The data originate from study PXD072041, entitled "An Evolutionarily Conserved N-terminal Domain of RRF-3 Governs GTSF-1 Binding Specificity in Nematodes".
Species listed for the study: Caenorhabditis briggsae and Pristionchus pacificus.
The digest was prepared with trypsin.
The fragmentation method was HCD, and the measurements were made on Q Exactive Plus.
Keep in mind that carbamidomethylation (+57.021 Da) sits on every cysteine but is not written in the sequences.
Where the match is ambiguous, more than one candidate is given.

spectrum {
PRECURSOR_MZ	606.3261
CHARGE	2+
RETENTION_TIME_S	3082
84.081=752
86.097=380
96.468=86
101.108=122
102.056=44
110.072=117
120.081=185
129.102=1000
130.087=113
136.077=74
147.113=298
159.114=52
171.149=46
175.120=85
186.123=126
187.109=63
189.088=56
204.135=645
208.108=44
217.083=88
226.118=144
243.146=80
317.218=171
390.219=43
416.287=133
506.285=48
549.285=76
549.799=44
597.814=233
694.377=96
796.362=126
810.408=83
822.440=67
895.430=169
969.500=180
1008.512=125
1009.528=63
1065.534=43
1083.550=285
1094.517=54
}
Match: KNFQYDVIGK
How sure: 0.99
Modifications: none
Chemical formula: C56H86N14O16
Calculated mass: 1210.6346 Da
Measured neutral mass: 1210.638 Da
Annotated peaks: 147.11 is y1, 204.14 is y2, 317.22 is y3, 416.29 is y4, 694.38 is y6, 822.44 is y7, 969.50 is y8, 1083.55 is y9, 243.15 is b2, 390.22 is b3, 796.36 is b6, 895.43 is b7, 1008.51 is b8, 1065.53 is b9, 129.10 is y1-H2O, 130.09 is y1-NH3, 186.12 is y2-H2O, 187.11 is y2-NH3, 226.12 is b2-NH3, 101.11 is a1, 597.81 is precursor-NH3 2+, 84.08 is imm K-NH3, 86.10 is imm L/I, 120.08 is imm F, 136.08 is imm Y